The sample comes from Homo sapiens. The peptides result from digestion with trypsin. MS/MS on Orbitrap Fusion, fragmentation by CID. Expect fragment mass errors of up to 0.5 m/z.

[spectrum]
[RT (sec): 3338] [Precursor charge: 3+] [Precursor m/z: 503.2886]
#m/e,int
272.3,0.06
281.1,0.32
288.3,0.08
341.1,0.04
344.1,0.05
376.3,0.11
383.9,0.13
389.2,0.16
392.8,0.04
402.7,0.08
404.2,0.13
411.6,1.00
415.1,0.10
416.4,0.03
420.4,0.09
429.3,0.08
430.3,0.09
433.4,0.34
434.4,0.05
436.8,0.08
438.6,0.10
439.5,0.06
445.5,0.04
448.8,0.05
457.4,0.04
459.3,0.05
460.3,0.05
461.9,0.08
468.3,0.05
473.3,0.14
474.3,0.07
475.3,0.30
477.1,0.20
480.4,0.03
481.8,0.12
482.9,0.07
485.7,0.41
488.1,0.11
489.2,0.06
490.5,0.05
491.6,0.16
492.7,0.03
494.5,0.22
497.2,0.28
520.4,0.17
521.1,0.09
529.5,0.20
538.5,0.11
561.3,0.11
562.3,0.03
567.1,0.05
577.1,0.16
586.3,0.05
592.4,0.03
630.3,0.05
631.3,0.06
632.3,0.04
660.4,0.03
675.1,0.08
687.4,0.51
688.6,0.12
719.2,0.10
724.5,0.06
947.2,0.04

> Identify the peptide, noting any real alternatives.
(tmt)-GEGLTPYQGK(tmt)
Certainty: firm
Alternative assignments: none

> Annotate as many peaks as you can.
411.6,y5^2
687.4,b5
433.4,y2
281.1,y3^2
529.5,b8-18^2
473.3,b3
383.9,b6-18^2
376.3,y1
561.3,y3
538.5,b8^2
461.9,y6^2
724.5,y4
586.3,b4
434.4,y2+i
392.8,b6^2
562.3,y3+i

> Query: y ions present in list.
y1, y2, y3, y4, y5 and y6.

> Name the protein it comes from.
Zinc finger CCHC domain-containing protein 24 (ZCCHC24, Q8N2G6), residues 154 to 163.

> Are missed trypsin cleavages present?
Zero missed sites.

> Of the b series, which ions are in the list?
b3, b4, b5, b6 and b8.